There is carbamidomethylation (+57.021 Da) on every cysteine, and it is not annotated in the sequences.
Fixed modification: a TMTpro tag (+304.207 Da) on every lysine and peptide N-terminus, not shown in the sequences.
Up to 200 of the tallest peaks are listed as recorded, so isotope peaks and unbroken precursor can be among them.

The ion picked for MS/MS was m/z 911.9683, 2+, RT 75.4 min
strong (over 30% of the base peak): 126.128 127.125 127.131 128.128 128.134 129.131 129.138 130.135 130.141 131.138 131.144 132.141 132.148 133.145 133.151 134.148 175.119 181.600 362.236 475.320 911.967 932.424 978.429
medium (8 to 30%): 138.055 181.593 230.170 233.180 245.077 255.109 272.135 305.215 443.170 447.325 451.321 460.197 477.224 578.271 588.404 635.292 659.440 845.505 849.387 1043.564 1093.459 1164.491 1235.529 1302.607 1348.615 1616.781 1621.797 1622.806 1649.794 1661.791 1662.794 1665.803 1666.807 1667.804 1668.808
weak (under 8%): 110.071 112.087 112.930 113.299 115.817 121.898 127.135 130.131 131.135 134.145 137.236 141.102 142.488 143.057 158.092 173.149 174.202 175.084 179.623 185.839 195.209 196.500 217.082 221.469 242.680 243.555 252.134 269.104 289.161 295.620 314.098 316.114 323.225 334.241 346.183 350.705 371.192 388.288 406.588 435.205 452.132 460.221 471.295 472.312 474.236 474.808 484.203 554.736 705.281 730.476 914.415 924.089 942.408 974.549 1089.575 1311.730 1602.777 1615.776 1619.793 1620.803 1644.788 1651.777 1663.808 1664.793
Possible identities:
#1 GILAADES(+27.99)VGTMGNR (prob. 90%)
Modifications: formylation on S8 | Formula: C69[13C]7H128N20[15N]2O27S | Theoretical neutral mass: 1821.9216 Da | Mass error: +0.3 ppm | Share of listed intensity explained: 74% | Bonds covered: 14 of 14 | Protein match: Fructose-bisphosphate aldolase B (Aldob, Q91Y97) | Position in protein: 29-43 | Species: Mus musculus | Neutral mass: 1821.922 Da
Assignments: 175.119 (y(1)), 289.161 (y(2)), 346.183 (y(3)), 477.224 (y(4)), 578.271 (y(5)), 635.292 (y(6)), 849.387 (y(8)), 978.429 (y(9)), 1093.459 (y(10)), 1164.491 (y(11)), 1235.529 (y(12)), 1348.615 (y(13)), 362.236 (b(1)), 475.320 (b(2)), 588.404 (b(3)), 659.440 (b(4)), 730.476 (b(5)), 845.505 (b(6)), 974.549 (b(7)), 1089.575 (b(8)), 158.092 (y(1)-NH3), 272.135 (y(2)-NH3), 460.197 (y(4)-NH3), 334.241 (a(1)), 447.325 (a(2)), 911.967 (precursor 2+), 217.082 (int DE-CO), 245.077 (int DE), 316.114 (int ADE), 371.192 (int LAAD), 112.087 (imm R-NH3), 305.215 (intact tag), 126.128 (reporter ion), 127.125 (reporter ion), 127.131 (reporter ion), 127.135 (reporter ion), 128.128 (reporter ion), 128.134 (reporter ion), 129.131 (reporter ion), 129.138 (reporter ion), 130.131 (reporter ion), 130.135 (reporter ion), 130.141 (reporter ion), 131.135 (reporter ion), 131.138 (reporter ion), 131.144 (reporter ion), 132.141 (reporter ion), 132.148 (reporter ion), 133.145 (reporter ion), 133.151 (reporter ion), 134.145 (reporter ion), 134.148 (reporter ion)

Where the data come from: Species sampled: Mus musculus. A TMTpro 16-plex reference sample built from liver proteomes of eight genetically divergent mouse strains serves as a standard to measure reporter-ion interference, using peptides carrying strain-specific missense variants. The same mixed standard was injected in triplicate with three acquisition methods (high-resolution MS2, SPS-MS3, real-time-search MS3), each with and without FAIMS ion mobility. Recorded for this sample: material: liver; mixed channels: liver from 8 mouse strains (129S1/SvImJ, A/J, C57BL/6J, CAST/EiJ, NOD/ShiLtJ, NZO/HlLtJ, PWK/PhJ, WSB/EiJ). Cleaved with trypsin. Instrument: Orbitrap Eclipse; fragmentation: HCD.